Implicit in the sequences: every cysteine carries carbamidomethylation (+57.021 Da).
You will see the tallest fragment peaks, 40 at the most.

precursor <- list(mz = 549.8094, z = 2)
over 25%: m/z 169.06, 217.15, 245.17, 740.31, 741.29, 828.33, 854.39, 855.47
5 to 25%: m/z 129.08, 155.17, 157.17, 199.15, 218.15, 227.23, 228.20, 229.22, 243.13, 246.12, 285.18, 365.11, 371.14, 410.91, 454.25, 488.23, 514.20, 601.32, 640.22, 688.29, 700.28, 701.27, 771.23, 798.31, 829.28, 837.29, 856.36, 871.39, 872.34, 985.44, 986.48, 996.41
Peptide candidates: {"IMNPEFLVK(+8)": 0.99}
Modified residues: a heavy SILAC label on K9
Elemental formula: C45[13C]6H83N9[15N]2O13S
Bond coverage: 5 of 8
Neutral mass: 1097.604 Da
Peak identities: 155.17: y1, 514.20: y4, 740.31: y6, 371.14: y6^2, 854.39: y7, 985.44: y8, 245.17: b2, 837.29: y7-NH3, 828.33: b7-NH3, 217.15: a2, 741.29: y6+i, 829.28: b7-NH3+i, 855.47: y7+i, 986.48: y8+i

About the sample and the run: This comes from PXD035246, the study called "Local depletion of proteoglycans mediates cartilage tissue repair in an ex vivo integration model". organism=Sus scrofa domesticus. Recorded for this sample: material: articular cartilage explant; medium: SILAC DMEM with 10% dialyzed FBS, heavy arginine and lysine. Digestion protease: trypsin. Acquisition: HCD on Orbitrap Fusion Lumos. Expect fragment mass errors of up to 0.5 m/z.